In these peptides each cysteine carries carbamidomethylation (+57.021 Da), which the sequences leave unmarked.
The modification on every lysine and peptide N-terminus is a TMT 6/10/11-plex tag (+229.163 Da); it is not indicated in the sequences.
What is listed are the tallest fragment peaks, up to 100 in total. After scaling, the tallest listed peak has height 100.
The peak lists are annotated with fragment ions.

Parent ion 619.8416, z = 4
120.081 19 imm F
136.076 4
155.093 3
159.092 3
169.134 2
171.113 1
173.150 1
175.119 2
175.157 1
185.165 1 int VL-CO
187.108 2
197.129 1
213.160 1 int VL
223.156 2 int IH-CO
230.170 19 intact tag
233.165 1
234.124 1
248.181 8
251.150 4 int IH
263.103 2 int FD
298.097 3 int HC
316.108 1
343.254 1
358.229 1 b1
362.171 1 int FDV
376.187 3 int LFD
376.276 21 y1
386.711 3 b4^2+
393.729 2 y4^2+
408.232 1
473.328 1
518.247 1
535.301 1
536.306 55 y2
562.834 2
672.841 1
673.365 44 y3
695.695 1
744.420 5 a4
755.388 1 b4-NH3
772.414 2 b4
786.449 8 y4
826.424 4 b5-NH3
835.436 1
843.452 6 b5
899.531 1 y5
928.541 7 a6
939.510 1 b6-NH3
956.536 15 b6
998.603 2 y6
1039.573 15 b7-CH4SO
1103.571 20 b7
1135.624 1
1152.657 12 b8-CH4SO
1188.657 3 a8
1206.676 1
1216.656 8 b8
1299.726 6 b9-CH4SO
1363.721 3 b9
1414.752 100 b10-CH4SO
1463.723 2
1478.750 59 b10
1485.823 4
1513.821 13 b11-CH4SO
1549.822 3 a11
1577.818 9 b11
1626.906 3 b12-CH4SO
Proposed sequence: QRQ(deam)EALM(ox)LFDVLIHCK
How sure: probable
Formula: C104[13C]8H184N26[15N]2O30S2; Matched intensity: 91%; Neutral mass: 2475.337 Da

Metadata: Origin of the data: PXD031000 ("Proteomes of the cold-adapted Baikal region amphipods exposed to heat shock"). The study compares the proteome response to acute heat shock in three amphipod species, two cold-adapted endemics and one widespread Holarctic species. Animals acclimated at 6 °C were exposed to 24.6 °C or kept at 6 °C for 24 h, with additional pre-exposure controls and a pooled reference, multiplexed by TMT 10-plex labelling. For digestion, trypsin was used. Instrument used: Q Exactive. Peaks come from MaxQuant's processed lists, in which most multiply charged fragments are given as 1+.